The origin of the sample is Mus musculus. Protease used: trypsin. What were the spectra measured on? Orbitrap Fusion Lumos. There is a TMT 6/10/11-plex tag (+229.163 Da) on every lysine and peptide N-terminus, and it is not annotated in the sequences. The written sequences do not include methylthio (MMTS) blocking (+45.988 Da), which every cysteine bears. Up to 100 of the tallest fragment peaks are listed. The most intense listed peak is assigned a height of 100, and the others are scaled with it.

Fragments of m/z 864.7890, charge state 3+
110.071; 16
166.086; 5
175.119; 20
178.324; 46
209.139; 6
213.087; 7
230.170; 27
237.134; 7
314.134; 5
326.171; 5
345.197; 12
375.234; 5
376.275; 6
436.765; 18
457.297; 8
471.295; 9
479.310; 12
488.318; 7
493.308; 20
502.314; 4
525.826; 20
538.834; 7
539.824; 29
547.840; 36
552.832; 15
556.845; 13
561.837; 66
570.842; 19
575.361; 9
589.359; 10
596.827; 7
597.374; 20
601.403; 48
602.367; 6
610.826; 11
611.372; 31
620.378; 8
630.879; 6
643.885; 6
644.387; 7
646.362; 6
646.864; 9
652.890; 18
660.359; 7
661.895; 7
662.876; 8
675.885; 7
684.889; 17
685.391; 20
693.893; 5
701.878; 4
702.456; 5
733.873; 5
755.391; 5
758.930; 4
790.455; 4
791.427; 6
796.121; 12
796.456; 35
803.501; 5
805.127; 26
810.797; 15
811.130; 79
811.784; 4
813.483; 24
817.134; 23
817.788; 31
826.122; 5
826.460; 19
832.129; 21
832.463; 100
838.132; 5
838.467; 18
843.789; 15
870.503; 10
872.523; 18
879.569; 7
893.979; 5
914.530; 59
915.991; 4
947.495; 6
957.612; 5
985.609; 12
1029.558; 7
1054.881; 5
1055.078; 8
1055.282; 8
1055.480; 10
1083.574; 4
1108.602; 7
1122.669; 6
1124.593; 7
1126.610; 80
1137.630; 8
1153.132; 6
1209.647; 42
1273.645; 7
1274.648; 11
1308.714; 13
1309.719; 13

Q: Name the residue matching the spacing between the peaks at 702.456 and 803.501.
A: The distance between the peaks is 101.045, which fits the residue mass of threonine (T), 101.048.

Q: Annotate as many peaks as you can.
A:
175.119 → y1
375.234 → y3
488.318 → y4
601.403 → y5
813.483 → y7
914.530 → y8
1029.558 → y9
1126.610 → y10
1273.645 → y11
755.391 → y13++
1124.593 → y17++
345.197 → b1
702.456 → b2
803.501 → b3
610.826 → b6++
660.359 → b7++
733.873 → b8++
471.295 → y4-NH3
796.456 → y7-NH3
1108.602 → y10-H2O
1209.647 → y11-CH4SO
1308.714 → y12-CH4SO
872.523 → b4-H3PO4
436.765 → b4-H3PO4++
985.609 → b5-H3PO4
493.308 → b5-H3PO4++
1122.669 → b6-H3PO4
561.837 → b6-H3PO4++
611.372 → b7-H3PO4++
684.889 → b8-H3PO4++
947.495 → b13-H3PO4++
832.129 → parent-H3PO4+++
209.139 → HV-CO internal
213.087 → PD internal
237.134 → HV internal
314.134 → PDT internal
326.171 → PDI internal
110.071 → Imm-H
230.170 → cleaved tag
685.391 → b8-H3PO4++ isotope
1274.648 → y11 isotope
1309.719 → y12-CH4SO isotope

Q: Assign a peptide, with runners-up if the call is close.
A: DKTS(+79.97)IHVM(+15.99)PDTPDILLSR - 95%

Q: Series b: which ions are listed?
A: b1, b2, b3, b6, b7 and b8.